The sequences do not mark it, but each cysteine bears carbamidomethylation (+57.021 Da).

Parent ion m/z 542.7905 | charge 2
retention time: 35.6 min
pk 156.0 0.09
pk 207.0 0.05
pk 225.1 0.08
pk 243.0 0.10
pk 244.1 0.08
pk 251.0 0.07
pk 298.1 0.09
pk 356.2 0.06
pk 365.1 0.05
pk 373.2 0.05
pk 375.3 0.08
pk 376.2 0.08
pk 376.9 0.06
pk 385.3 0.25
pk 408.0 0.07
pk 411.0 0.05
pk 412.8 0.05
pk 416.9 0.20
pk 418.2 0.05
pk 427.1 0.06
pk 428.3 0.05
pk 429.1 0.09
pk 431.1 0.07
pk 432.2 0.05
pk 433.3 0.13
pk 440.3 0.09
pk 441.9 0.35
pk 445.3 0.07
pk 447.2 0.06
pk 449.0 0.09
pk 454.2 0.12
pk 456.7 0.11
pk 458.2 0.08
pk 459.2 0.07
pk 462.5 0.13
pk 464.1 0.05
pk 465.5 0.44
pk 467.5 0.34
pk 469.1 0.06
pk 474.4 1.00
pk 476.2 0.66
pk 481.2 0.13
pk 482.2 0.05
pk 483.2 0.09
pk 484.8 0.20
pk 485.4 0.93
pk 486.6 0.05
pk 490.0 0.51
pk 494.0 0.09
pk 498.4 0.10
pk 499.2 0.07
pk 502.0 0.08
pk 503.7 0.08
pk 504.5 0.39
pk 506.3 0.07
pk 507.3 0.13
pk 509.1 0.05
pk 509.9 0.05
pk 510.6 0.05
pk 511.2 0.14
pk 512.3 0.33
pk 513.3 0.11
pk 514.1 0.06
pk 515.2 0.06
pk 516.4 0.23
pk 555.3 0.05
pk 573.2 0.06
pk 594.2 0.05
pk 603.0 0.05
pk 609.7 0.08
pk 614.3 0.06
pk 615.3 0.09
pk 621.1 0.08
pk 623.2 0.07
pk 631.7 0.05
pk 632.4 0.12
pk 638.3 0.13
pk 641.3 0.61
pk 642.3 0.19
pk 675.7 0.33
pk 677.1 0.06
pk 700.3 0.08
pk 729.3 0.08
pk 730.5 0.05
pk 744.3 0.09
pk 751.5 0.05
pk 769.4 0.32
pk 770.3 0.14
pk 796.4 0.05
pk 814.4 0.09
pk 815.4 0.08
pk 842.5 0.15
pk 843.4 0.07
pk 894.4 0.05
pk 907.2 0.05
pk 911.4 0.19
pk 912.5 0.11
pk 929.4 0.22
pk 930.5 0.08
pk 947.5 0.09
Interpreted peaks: 156.0 y1 | 243.0 y2 | 356.2 y3 | 512.3 y4 | 641.3 y5 | 769.4 y6 | 385.3 y6++ | 441.9 y7++ | 485.4 y8++ | 573.2 b5 | 729.3 b6 | 842.5 b7 | 929.4 b8 | 225.1 y2-H2O | 623.2 y5-H2O | 298.1 b3-H2O | 427.1 b4-NH3 | 555.3 b5-H2O | 911.4 b8-H2O | 814.4 a7 | 513.3 y4 isotope | 642.3 y5 isotope | 730.5 b6 isotope | 770.3 y6 isotope | 843.4 b7 isotope | 930.5 b8 isotope
Leading candidate: DSLKERISH (confident)
Modified residues: none | Calculated mass: 1083.5673 Da | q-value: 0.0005 | Protein: Putative alpha,alpha-trehalose-phosphate synthase [UDP-forming] 106 kDa subunit (SPAC2E11.16c, O14081) | Organism: Schizosaccharomyces pombe

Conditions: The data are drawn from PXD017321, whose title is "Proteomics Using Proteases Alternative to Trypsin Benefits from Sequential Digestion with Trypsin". Organism(s): Schizosaccharomyces pombe OY26. Sample conditions: strain: oy26; material: whole cell lysate; extract: in-gel digest with AspN. Protease: Asp-N. Data were collected with CID fragmentation on LTQ Orbitrap Elite. The fragment scans are low resolution (about ±0.5 m/z).